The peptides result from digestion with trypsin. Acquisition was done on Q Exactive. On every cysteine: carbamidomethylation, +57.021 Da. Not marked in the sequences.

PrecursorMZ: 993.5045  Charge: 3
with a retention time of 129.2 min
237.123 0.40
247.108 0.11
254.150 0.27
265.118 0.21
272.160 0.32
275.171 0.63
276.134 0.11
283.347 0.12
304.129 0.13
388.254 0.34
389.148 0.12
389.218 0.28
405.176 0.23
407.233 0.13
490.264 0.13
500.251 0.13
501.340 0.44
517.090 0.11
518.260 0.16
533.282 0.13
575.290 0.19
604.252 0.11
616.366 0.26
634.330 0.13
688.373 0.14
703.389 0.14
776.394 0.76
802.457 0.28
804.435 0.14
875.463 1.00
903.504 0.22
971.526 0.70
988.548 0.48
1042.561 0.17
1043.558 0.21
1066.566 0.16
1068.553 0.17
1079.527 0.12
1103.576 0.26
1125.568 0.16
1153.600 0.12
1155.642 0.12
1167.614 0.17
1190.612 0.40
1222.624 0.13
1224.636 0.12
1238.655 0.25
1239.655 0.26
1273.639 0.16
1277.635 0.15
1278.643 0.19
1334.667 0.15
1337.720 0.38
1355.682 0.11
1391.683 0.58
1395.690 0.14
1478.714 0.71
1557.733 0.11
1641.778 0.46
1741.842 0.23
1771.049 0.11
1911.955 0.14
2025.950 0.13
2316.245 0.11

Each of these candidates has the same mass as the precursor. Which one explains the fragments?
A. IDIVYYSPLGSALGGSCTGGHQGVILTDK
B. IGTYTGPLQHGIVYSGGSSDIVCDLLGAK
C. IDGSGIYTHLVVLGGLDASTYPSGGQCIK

Answer: B

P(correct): 99%
Peak labels: 237.123 int. TY-CO, 247.108 int. TY-H2O, 254.150 b3-H2O, 265.118 int. TY, 272.160 b3, 275.171 y3, 388.254 y4, 389.148 int. CDL, 501.340 y5, 518.260 b5-H2O, 533.282 int. PLQHG, 616.366 y6, 776.394 y7, 875.463 y8, 971.526 y9-NH3, 988.548 y9, 1068.553 b10, 1079.527 y21-H2O^2, 1103.576 y10, 1125.568 b11, 1190.612 y11, 1238.655 b12, 1239.655 b12+i, 1277.635 y12, 1278.643 y12+i, 1334.667 y13, 1337.720 b13, 1391.683 y14, 1395.690 y27-H2O^2, 1478.714 y15, 1641.778 y16